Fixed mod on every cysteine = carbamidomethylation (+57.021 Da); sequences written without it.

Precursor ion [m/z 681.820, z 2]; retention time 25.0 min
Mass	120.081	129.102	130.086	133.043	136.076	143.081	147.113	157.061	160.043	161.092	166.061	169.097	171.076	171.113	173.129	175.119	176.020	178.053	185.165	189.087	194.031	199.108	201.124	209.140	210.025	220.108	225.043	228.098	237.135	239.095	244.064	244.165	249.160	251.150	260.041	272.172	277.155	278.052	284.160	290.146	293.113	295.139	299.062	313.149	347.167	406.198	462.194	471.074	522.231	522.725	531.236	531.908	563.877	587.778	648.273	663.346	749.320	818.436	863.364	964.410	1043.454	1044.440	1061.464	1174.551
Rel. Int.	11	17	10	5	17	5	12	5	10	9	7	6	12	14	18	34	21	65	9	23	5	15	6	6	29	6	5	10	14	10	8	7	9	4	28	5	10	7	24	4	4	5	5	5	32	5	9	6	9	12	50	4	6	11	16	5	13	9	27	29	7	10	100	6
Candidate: TSLPTNTWDGDR (99%)
Modifications: none | Molecular formula: C57H87N17O22 | Calculated mass: 1361.6212 Da | Explained intensity: 55% | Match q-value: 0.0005 | Source protein: NACHT, LRR and PYD domains-containing protein 14 (NLRP14, Q86W24) | Order taken from the database: T1-S2
Explained peaks: 175.119 y1 +R; 290.146 y2 +D; 347.167 y3 +G; 462.194 y4 +D; 648.273 y5 +W; 749.320 y6 +T; 863.364 y7 +N; 964.410 y8 +T; 1061.464 y9 +P; 531.236 y9++; 1174.551 y10 +L; 587.778 y10++; 189.087 b2 +TS; 1043.454 y9-H2O; 1044.440 y9-NH3; 522.231 y9-H2O++; 522.725 y9-NH3++; 171.076 b2-H2O; 284.160 b3-H2O; 161.092 a2; 171.113 internal PT-CO; 173.129 internal SL-CO; 199.108 internal PT; 201.124 internal SL; 295.139 internal PTN-H2O; 313.149 internal PTN

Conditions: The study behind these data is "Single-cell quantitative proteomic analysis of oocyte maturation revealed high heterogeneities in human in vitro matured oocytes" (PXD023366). Sample organism: Homo sapiens. The sample: material: oocyte (single cell); time: metaphase II; treatment: in vivo maturation. Proteolytic enzyme: trypsin. Spectra from Q Exactive HF, fragmentation method HCD.